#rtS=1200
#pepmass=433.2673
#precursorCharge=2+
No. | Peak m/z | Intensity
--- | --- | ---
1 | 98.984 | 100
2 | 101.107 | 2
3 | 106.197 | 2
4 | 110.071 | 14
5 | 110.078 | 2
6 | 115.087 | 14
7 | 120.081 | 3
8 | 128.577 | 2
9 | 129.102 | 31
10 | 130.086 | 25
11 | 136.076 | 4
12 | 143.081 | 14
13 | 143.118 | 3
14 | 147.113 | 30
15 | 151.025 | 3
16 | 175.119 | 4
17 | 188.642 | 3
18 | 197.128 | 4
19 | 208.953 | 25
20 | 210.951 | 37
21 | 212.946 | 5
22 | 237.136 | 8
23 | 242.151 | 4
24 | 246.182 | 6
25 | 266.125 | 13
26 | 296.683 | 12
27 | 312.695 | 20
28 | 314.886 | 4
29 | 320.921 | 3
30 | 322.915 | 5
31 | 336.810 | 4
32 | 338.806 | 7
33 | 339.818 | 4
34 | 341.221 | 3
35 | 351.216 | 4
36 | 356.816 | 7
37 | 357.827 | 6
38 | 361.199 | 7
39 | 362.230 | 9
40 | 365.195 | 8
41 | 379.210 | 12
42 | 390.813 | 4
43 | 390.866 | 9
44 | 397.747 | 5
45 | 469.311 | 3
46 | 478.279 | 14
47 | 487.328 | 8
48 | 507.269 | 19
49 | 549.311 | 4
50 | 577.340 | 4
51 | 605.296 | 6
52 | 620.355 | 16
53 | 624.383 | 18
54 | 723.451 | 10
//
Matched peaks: 147.113 = y(1) +K; 246.182 = y(2) +V; 487.328 = y(4) +QL; 624.383 = y(5) +H; 312.695 = y(5)++; 723.451 = y(6) +V; 362.230 = y(6)++; 397.747 = y(7)++ +A; 143.081 = b(2) +AA; 242.151 = b(3) +V; 379.210 = b(4) +H; 507.269 = b(5) +Q; 620.355 = b(6) +L; 129.102 = y(1)-H2O; 130.086 = y(1)-NH3; 469.311 = y(4)-H2O; 361.199 = b(4)-H2O; 115.087 = a(2); 351.216 = a(4); 341.221 = internal QLV; 365.195 = internal VHQ; 478.279 = internal VHQL; 101.107 = imm(K); 110.071 = imm(H)
Top candidate: AAVHQLVK
P(correct): 99%
Mods: none | Chemical formula: C39H68N12O10 | Calculated monoisotopic mass: 864.5181 Da | Precursor error: +2.2 ppm | Share of listed intensity explained: 50% | Bonds covered: 7 of 7

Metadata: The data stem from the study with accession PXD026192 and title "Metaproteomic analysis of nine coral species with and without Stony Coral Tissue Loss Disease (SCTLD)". Conditions of this sample: organism: Pseudodiploria clivosa; material: coral nubbin (tissue with skeleton). Protein cleavage by trypsin. Data acquired on Orbitrap Fusion Lumos.